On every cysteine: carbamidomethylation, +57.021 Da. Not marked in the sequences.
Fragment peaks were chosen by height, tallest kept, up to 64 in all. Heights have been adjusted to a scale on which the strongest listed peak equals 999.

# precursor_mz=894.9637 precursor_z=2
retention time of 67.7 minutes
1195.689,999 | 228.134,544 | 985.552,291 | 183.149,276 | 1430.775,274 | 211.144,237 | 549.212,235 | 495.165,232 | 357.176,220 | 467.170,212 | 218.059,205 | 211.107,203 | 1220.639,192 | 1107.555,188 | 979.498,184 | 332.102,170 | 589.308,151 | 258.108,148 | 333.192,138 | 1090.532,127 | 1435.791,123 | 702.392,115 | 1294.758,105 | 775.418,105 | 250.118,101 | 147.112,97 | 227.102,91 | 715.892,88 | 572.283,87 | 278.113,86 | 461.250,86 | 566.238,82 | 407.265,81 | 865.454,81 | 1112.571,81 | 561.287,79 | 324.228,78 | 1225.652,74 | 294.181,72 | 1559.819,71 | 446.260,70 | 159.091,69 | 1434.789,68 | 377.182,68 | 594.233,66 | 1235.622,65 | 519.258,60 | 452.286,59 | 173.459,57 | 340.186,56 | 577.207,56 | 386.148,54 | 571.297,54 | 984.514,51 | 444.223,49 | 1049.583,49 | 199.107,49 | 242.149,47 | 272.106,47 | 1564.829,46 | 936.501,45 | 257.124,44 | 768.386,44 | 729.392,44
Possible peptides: {"TQEPIIQNYIQQWK": "confident"}
Modifications: none | Theoretical neutral mass: 1787.9206 Da | Share of listed intensity explained: 28% | Bond coverage: 11 of 13 | Observed mass: 1787.913 Da | Residues the ladder does not order: T1-Q2, P4-I5
Marked peaks:
1195.689,999 n/a | 228.134,544 n/a | 985.552,291 n/a | 183.149,276 n/a | 1430.775,274 y11+ | 211.144,237 n/a | 549.212,235 n/a | 495.165,232 n/a | 357.176,220 n/a | 467.170,212 n/a | 218.059,205 n/a | 211.107,203 n/a | 1220.639,192 y9+ | 1107.555,188 y8+ | 979.498,184 y7+ | 332.102,170 n/a | 589.308,151 y4+ | 258.108,148 n/a | 333.192,138 y2+ | 1090.532,127 y8-NH3+ | 1435.791,123 n/a | 702.392,115 y5+ | 1294.758,105 n/a | 775.418,105 n/a | 250.118,101 n/a | 147.112,97 y1+ | 227.102,91 n/a | 715.892,88 y11++ | 572.283,87 y4-NH3+ | 278.113,86 n/a | 461.250,86 y3+ | 566.238,82 n/a | 407.265,81 n/a | 865.454,81 y6+ | 1112.571,81 n/a | 561.287,79 n/a | 324.228,78 PII internal | 1225.652,74 n/a | 294.181,72 n/a | 1559.819,71 y12+ | 446.260,70 n/a | 159.091,69 imm(W) | 1434.789,68 n/a | 377.182,68 n/a | 594.233,66 n/a | 1235.622,65 n/a | 519.258,60 IQNY internal | 452.286,59 PIIQ internal | 173.459,57 n/a | 340.186,56 EPI internal | 577.207,56 n/a | 386.148,54 n/a | 571.297,54 y4-H2O+ | 984.514,51 n/a | 444.223,49 y3-NH3+ | 1049.583,49 n/a | 199.107,49 n/a | 242.149,47 n/a | 272.106,47 n/a | 1564.829,46 n/a | 936.501,45 n/a | 257.124,44 n/a | 768.386,44 n/a | 729.392,44 PIIQNY internal

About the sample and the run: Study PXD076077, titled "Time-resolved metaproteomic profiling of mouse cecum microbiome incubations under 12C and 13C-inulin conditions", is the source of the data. The protease here was trypsin. Setup: Orbitrap Fusion, HCD.